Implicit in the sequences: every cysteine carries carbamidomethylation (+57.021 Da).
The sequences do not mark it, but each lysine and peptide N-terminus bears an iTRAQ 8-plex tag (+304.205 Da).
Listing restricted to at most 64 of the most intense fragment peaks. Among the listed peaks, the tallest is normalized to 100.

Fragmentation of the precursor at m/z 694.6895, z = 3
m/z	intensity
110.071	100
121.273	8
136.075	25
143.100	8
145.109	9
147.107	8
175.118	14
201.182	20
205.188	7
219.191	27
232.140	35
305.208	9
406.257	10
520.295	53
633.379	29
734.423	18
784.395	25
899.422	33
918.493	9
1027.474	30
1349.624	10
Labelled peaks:
175.12: y1+ +R
232.14: y2+ +G
784.40: y6+
899.42: y7+ +D
1027.47: y8+ +Q
406.26: b1+ +T
520.30: b2+ +N
633.38: b3+ +I
734.42: b4+ +T
110.07: immonium H
136.08: immonium Y
305.21: tag ion
Sequence: TNITPSHQDFLYEGR, probability 99%
Mods: only the fixed ones
Formula: C85[13C]7H140N25[15N]O29
Calculated mass: 2081.0485 Da
Intensity explained: 78%
From protein: Serine/threonine-protein kinase TBK1 (TBK1, A0A7S5B0Z5)
Species: Ctenopharyngodon idella
Observed mass: 2081.047 Da
Order taken from the database: P5-H7, F10-E13

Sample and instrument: The sample was obtained from Ctenopharyngodon idella. Digestion enzyme: trypsin. The mass spectrometer used for acquisition was Q Exactive.